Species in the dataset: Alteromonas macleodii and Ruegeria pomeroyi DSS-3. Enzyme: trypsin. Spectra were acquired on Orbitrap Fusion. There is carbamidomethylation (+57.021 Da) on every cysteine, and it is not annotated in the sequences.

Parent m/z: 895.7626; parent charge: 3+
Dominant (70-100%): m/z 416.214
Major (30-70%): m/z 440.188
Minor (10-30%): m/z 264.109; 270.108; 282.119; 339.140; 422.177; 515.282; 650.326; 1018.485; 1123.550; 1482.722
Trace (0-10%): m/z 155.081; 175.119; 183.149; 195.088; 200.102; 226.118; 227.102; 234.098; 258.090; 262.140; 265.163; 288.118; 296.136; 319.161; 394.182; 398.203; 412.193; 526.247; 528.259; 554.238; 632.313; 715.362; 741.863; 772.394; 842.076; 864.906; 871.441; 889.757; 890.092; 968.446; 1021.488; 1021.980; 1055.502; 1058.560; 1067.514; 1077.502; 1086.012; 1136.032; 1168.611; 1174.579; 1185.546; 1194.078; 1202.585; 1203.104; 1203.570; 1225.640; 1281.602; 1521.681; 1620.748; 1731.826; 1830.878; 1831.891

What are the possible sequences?
SGHGTPIPMTSHPCGPLSGVAEVPGDK, probability 99%

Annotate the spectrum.
155.081  GP internal
195.088  GH internal
258.090  PC internal
262.140  y2
264.109  b3-H2O
270.108  PGD internal
282.119  b3
296.136  HGT internal
319.161  y3
339.140  b4
398.203  y4-H2O
412.193  a5
416.214  y4
422.177  b5-H2O
440.188  b5
515.282  y5
554.238  PMTSH internal
632.313  b7-H2O
650.326  b7
715.362  y7
741.863  y15++
889.757  parent-H2O+++
890.092  parent-NH3+++
1018.485  y20++
1021.488  b21++
1086.012  b22++
1123.550  y22++
1168.611  y12
1185.546  b12-H2O
1194.078  y24-NH3++
1202.585  y24++
1225.640  y13
1482.722  y15